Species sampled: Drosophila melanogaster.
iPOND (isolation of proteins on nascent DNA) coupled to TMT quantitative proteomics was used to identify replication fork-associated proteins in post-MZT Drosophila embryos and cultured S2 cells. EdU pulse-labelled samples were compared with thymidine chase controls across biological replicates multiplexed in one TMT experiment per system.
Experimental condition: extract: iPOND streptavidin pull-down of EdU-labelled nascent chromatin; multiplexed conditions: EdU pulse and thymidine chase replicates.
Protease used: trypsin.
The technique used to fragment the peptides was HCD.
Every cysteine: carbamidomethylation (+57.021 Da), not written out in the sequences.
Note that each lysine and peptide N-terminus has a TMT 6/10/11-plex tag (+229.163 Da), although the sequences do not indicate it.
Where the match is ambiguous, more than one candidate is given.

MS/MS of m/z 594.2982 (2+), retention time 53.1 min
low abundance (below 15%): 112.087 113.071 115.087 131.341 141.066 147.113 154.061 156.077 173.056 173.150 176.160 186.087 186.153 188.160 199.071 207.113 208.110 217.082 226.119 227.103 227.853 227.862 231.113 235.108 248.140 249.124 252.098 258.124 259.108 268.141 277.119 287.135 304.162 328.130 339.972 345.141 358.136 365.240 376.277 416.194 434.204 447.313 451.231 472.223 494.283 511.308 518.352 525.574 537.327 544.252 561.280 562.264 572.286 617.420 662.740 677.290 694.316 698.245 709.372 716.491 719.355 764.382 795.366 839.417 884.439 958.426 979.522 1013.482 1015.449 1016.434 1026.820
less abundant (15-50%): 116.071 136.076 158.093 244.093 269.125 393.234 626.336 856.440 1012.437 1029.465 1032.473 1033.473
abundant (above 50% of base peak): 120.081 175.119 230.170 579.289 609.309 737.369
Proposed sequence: YTDQFER
Probability: 0.99
Lower-ranked matches: -
Chemical formula: C50[13C]4H79N12[15N]O17 | Monoisotopic mass: 1186.5821 Da | Mass error: -0.2 ppm | Matched intensity: 64% | From protein: GEO08987p1 (Dmel\CG5323, Q7JVK8) | Location: 106-112 | Stretches of unproven order: none
Peaks accounted for:
- y1 +R, 175.12
- y2 +E, 304.16
- y3 +F, 451.23
- y4 +Q, 579.29
- y5 +D, 694.32
- y6 +T, 795.37
- b1 +Y, 393.23
- b2 +T, 494.28
- b3 +D, 609.31
- b4 +Q, 737.37
- b5 +F, 884.44
- b6 +E, 1013.48
- y1-NH3, 158.09
- y2-NH3, 287.14
- y3-NH3, 434.20
- y4-H2O, 561.28
- y4-NH3, 562.26
- y5-NH3, 677.29
- b4-H2O, 719.36
- a1, 365.24
- a4, 709.37
- a5, 856.44
- internal-TD-H2O, 199.07
- internal-TD, 217.08
- internal-DQ, 244.09
- internal-FE-CO, 249.12
- internal-FE-H2O, 259.11
- internal-FE, 277.12
- internal-TDQ, 345.14
- imm R-NH3, 112.09
- imm F, 120.08
- imm Y, 136.08
- tag ion, 230.17